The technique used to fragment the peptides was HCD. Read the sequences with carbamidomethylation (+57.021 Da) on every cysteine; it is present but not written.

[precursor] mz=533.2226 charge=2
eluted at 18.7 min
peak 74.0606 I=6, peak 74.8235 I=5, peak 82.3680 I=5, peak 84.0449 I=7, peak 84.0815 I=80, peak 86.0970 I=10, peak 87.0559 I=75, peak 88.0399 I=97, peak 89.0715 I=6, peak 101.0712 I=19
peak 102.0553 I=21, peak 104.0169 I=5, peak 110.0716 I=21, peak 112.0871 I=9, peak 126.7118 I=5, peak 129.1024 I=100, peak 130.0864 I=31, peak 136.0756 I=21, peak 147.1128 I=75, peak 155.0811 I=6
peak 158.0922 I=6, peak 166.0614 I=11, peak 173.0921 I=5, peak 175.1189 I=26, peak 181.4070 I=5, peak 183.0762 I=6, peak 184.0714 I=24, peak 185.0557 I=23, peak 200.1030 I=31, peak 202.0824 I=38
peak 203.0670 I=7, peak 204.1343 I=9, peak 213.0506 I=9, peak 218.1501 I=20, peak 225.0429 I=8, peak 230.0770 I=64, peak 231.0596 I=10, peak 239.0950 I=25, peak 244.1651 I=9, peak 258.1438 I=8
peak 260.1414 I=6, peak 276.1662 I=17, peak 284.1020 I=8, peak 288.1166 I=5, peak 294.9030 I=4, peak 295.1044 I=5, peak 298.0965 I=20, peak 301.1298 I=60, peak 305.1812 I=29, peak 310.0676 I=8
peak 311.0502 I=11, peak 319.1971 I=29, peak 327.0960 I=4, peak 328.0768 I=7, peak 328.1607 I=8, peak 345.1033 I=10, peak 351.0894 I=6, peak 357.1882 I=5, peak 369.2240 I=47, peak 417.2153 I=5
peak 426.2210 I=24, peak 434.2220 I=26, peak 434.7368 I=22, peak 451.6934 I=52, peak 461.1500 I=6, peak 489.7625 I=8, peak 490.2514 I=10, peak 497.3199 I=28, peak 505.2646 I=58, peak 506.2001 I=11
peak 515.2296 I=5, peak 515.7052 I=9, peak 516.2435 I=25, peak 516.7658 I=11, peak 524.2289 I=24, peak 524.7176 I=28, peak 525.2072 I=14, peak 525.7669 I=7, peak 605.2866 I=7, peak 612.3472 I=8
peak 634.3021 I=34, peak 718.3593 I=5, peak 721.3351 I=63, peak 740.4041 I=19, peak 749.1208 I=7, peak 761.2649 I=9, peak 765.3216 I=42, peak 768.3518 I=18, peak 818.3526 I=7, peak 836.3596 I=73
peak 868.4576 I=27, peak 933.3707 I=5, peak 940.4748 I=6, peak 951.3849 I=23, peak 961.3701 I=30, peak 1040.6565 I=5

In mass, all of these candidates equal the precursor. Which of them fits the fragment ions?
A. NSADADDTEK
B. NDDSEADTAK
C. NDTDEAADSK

Answer: B
How many b and y ions does each candidate match? 3 for A, 11 for B and 4 for C.

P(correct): 99%
Fragment annotation: 74.06 -> immonium T, 84.04 -> immonium E-H2O, 84.08 -> immonium K-NH3, 87.06 -> a1, 88.04 -> immonium D, 102.06 -> immonium E, 129.10 -> y1-H2O, 130.09 -> y1-NH3, 147.11 -> y1, 202.08 -> a2, 213.05 -> b2-NH3, 218.15 -> y2, 230.08 -> b2, 288.12 -> internal SEA, 319.20 -> y3, 327.10 -> b3-H2O, 328.08 -> b3-NH3, 345.10 -> b3, 434.22 -> y4, 505.26 -> y5, 634.30 -> y6, 721.34 -> y7, 818.35 -> y8-H2O, 836.36 -> y8, 933.37 -> y9-H2O, 951.38 -> y9